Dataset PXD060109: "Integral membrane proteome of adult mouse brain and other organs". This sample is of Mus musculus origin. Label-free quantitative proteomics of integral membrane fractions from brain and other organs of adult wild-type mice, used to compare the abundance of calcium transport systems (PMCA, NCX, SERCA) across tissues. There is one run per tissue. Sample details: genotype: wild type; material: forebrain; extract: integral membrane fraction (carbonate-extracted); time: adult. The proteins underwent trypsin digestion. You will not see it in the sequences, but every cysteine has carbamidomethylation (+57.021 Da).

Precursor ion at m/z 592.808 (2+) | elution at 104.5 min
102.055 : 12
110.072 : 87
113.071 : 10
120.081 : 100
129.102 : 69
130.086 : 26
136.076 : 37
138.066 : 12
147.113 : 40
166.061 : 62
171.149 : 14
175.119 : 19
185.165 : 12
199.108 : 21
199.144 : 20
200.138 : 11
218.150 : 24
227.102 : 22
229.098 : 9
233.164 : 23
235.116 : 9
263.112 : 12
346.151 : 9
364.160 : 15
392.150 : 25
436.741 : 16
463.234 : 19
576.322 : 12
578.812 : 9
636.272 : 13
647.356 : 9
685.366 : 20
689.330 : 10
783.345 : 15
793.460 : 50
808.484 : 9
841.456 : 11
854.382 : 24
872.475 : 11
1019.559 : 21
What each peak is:
ion	m/z
y1	147.11
y2	218.15
y7	793.46
y9	1019.56
b1	166.06
b2	263.11
b5	636.27
b6	783.35
b7	854.38
y1-H2O	129.10
y1-NH3	130.09
y2-H2O	200.14
a1	138.07
a2	235.12
a3	364.16
PE-CO internal	199.11
PE internal	227.10
PFFA internal	463.23
PFFALA internal	647.36
PEPFFA internal	689.33
immonium E	102.06
immonium H	110.07
immonium F	120.08
Likeliest peptide: (+27.99)-HPEPFFALAK
Confidence in the match: 0.90
Modified residues: formylation on the N-terminus | Molecular formula: C58H81N13O14 | Theoretical neutral mass: 1183.6026 Da | Share of listed intensity explained: 72% | Bond coverage: 8 of 9 | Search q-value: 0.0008 | Taxon: Mus musculus | Observed mass: 1183.601 Da